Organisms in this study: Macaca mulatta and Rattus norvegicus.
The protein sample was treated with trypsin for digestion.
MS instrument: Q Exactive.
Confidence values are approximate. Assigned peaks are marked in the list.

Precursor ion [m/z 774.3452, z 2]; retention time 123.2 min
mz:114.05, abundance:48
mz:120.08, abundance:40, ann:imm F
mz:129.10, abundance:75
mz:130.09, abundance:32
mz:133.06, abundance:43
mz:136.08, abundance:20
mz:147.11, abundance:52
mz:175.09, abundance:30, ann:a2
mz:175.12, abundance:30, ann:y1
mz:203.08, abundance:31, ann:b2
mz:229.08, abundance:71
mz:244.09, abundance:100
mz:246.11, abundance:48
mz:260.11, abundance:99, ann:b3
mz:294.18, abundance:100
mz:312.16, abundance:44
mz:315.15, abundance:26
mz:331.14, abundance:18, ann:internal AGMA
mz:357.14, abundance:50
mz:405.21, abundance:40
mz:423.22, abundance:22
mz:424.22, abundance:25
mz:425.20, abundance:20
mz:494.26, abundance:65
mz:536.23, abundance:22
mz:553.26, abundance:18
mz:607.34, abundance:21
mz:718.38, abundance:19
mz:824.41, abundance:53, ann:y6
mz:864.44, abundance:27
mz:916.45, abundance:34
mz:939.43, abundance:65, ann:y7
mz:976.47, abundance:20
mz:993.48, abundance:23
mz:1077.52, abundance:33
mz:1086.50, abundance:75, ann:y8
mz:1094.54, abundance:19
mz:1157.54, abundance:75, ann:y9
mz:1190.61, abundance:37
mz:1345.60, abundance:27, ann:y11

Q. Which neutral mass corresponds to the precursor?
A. 1546.676 Da, which is the difference m/z − 1.00728 multiplied by 2.

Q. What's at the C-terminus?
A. Arginine, R.

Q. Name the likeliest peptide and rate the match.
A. MAGMAFDFENMKR (prob. 99%)

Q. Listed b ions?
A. b2 and b3.

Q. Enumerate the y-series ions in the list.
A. y1, y6, y7, y8, y9 and y11.